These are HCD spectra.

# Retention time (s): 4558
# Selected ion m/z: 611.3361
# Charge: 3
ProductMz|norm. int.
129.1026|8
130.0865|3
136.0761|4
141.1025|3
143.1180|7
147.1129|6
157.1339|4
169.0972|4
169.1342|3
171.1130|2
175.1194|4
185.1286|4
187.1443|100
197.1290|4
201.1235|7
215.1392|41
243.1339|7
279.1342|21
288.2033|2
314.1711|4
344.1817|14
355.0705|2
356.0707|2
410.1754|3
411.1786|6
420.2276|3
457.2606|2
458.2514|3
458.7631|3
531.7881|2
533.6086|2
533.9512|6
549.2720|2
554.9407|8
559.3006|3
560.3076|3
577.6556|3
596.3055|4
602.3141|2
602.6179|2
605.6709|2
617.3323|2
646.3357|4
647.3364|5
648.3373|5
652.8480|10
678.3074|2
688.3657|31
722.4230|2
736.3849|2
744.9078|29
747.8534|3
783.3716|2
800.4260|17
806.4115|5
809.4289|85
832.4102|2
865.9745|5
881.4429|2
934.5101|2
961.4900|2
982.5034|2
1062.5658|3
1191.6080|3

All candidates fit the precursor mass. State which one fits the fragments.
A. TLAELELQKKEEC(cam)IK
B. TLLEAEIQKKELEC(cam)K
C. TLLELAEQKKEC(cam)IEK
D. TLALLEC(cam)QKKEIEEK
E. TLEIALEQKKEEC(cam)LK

E fits best. The b and y ions that match come to 12 for A, 13 for B, 14 for C, 7 for D and 18 for E.

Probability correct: 99%
Peak assignments: 129.1026 is y1-H2O | 130.0865 is y1-NH3 | 147.1129 is y1 | 157.1339 is int IA-CO | 185.1286 is int IA | 187.1443 is a2 | 197.1290 is b2-H2O | 215.1392 is b2 | 243.1339 is int LE | 314.1711 is int EIA | 344.1817 is b3 | 420.2276 is y3 | 457.2606 is b4 | 531.7881 is y8^2 | 549.2720 is y4 | 596.3055 is y9^2 | 652.8480 is y10^2 | 678.3074 is y5 | 688.3657 is y11^2 | 736.3849 is y12-NH3^2 | 744.9078 is y12^2 | 800.4260 is y13-H2O^2 | 806.4115 is y6 | 809.4289 is y13^2 | 865.9745 is y14^2 | 934.5101 is y7 | 1062.5658 is y8 | 1191.6080 is y9